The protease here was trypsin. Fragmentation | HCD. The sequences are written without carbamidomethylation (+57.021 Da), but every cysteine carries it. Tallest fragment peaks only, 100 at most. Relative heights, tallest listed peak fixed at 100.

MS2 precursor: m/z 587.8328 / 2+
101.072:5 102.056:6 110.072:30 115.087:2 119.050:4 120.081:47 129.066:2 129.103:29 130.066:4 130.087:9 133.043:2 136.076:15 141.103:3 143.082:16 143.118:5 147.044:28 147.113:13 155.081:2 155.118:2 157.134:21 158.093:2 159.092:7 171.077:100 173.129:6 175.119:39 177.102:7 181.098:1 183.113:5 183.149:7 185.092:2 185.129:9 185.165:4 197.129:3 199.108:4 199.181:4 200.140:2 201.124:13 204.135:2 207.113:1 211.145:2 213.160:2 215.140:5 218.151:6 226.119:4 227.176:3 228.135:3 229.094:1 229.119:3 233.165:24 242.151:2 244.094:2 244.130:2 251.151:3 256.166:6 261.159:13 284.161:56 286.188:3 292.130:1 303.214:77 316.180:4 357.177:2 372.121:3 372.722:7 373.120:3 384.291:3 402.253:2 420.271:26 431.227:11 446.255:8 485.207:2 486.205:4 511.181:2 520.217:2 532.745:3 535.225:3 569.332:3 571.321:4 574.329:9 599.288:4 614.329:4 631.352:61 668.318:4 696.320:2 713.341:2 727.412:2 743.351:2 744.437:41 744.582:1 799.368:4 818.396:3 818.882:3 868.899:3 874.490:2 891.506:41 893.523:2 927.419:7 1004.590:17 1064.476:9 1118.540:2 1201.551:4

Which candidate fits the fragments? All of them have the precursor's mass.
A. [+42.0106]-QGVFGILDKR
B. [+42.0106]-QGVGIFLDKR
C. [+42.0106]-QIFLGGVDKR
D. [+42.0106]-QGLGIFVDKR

Option C: [+42.0106]-QIFLGGVDKR. A count of matched b and y ions gives 4 for A, 4 for B, 13 for C and 4 for D.

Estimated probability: 99%
Ions assigned:
- 171.077: b_1
- 303.214: y_2
- 631.352: y_6
- 284.161: b_2
- 120.081: F immonium
- 744.437: y_7
- 891.506: y_8
- 175.119: y_1
- 233.165: internal IF-CO
- 1004.590: y_9
- 143.082: a_1
- 261.159: internal IF
- 431.227: b_3
- 574.329: y_5
- 446.255: y_8^2
- 372.722: y_7^2
- 256.166: a_2
- 101.072: Q immonium
- 316.180: y_6^2
- 614.329: y_6-NH3
- 228.135: internal LGG
- 286.188: y_2-NH3
- 158.093: y_1-NH3
- 727.412: y_7-NH3
- 244.130: internal DK